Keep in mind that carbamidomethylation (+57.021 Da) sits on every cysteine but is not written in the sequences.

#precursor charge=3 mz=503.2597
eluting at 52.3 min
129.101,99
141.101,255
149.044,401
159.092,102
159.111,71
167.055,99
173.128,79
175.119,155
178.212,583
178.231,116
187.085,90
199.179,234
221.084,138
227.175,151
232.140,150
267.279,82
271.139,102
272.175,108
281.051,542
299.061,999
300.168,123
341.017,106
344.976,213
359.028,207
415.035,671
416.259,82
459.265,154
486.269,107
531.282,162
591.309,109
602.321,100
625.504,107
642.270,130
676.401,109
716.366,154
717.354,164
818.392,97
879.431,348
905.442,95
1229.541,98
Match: LWSK(+114.04)YNADQIR
ID confidence: very high
Monoisotopic mass: 1506.7579 Da | Mass error: -0.4 ppm | Cleavages seen: 7 of 10 | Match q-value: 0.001 | Source protein: Ubiquitin-protein ligase E3A (UBE3A, Q05086) | Location: 327-337 | Protein's organism: Homo sapiens | Measured neutral mass: 1506.757 Da | Order taken from the database: L1-W2, S3-K4, Q9-I10
Assignments: y7 879.431; y4 531.282; y1 175.119; y6 716.366; b2 300.168; a2 272.175; immonium W 159.092; y5 602.321; y3 416.259

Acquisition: The sample originates from Homo sapiens. Recorded for this sample: strain: HEK293T; material: cells; genotype: mysterin RING finger and RZ finger mutant (H4014N/H4509A) overexpression; extract: K-ε-GG ubiquitin remnant peptide enrichment. Proteins were cut into peptides with trypsin. Spectra were recorded on Orbitrap Fusion Lumos using HCD fragmentation.